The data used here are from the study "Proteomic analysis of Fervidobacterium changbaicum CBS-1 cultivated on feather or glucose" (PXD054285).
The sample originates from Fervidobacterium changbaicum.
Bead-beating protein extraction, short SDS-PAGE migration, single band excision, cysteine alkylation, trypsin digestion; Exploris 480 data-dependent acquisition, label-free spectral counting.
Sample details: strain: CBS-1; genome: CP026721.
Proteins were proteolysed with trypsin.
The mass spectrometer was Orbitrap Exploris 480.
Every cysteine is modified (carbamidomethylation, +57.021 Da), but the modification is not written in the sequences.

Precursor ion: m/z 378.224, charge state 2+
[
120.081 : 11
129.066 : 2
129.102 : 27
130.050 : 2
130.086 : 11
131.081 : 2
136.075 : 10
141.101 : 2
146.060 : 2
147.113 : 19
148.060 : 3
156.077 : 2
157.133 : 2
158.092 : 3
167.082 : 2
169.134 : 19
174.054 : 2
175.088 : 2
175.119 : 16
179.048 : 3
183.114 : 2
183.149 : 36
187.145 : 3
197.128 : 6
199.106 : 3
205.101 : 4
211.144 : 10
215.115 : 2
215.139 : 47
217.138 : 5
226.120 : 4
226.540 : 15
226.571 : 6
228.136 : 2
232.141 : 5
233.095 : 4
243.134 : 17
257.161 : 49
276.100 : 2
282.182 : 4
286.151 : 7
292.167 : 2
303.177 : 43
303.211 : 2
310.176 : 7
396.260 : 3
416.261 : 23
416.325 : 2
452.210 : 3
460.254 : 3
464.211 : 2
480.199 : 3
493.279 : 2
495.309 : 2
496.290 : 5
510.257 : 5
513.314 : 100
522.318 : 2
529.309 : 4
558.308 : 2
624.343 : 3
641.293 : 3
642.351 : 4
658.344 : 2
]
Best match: IEPIAGR
Chance of being right: 99%
Next best: none close
Calculated mass: 754.4337 Da | Matched intensity: 62% | Source protein: M42 family peptidase (CBS1_04255, A0ABX5QRF8) | Position in protein: 281-287 | Organism: Fervidobacterium changbaicum | Measured neutral mass: 754.433 Da | Peptide ends: one end was not made by the enzyme | Residues whose order the peaks leave open: none
Explained peaks: AG internal at 129.066, y1-NH3 at 158.092, y1 at 175.119, PI-CO internal at 183.149, PI internal at 211.144, y2-NH3 at 215.115, a2 at 215.139, y2 at 232.141, b2 at 243.134, y5 2+ at 257.161, PIA internal at 282.182, y3-NH3 at 286.151, y3 at 303.177, y4 at 416.261, y5-NH3 at 496.290, y5 at 513.314, y6-H2O at 624.343, y6 at 642.351